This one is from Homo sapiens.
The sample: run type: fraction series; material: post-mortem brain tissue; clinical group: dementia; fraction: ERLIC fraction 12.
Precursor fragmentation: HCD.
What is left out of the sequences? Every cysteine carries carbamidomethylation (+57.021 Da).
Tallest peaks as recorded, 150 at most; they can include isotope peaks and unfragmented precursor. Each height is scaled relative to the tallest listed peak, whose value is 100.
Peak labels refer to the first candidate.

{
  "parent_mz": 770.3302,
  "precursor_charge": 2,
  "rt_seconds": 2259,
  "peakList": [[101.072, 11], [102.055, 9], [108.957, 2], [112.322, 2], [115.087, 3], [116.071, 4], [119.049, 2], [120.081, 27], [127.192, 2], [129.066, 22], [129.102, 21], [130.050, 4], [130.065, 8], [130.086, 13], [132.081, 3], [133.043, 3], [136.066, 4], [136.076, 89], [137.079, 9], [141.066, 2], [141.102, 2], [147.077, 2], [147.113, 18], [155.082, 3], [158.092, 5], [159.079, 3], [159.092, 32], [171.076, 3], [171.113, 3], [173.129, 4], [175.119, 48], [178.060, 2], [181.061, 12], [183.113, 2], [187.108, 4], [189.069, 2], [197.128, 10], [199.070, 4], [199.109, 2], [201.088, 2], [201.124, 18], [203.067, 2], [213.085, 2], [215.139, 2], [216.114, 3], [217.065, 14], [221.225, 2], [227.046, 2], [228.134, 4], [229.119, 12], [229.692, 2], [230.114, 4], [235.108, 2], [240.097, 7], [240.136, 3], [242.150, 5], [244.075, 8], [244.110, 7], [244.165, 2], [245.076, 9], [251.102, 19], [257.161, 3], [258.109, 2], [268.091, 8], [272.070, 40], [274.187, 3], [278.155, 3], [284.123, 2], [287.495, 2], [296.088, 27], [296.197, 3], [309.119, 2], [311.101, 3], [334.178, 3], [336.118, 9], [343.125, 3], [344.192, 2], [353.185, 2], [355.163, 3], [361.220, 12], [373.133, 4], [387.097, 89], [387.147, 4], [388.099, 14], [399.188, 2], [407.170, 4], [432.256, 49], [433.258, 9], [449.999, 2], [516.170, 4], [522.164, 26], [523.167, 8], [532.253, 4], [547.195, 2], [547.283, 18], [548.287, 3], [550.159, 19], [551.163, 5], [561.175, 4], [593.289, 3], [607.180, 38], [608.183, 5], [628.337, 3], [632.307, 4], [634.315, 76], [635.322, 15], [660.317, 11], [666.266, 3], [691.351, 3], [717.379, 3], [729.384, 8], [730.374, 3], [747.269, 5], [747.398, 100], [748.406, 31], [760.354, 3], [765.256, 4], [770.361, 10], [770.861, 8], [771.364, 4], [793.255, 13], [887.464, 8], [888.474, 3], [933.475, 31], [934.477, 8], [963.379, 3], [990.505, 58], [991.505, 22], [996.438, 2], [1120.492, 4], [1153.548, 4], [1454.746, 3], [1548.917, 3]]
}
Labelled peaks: 175.12: y1+, 274.19: y2+, 361.22: y3+, 432.26: y4+, 547.28: y5+, 634.32: y6+, 747.40: y7+, 933.48: y8+, 990.51: y9+, 272.07: b2+, 387.10: b3+, 550.16: b4+, 607.18: b5+, 793.26: b6+, 158.09: y1-NH3+, 257.16: y2-NH3+, 344.19: y3-NH3+, 729.38: y7-H2O+, 730.37: y7-NH3+, 244.08: a2+, 522.16: a4+, 173.13: internal-LS-CO, 183.11: internal-LS-H2O, 187.11: internal-SV, 201.12: internal-LS, 203.07: internal-SD, 216.11: internal-GW-CO, 244.11: internal-GW, 336.12: internal-DYG, 407.17: internal-YGW, 101.07: imm(Q), 133.04: imm(C(cam)), 136.08: imm(Y), 159.09: imm(W), 137.08: imm(Y) iso1, 388.10: b3+ iso1, 433.26: y4+ iso1, 523.17: a4+ iso1, 548.29: y5+ iso1, 551.16: b4+ iso1, 608.18: b5+ iso1, 635.32: y6+ iso1, 748.41: y7+ iso1, 934.48: y8+ iso1, 991.51: y9+ iso1
Putative peptide: (pyro)-QCDYGWLSDASVR
Confidence: almost certain
Share of listed intensity explained: 67%
Backbone bonds with an ion: 11 of 12
From protein: Versican core protein (VCAN, P13611)
Position in protein: 293-305
Order not shown by the fragments: Q1-C2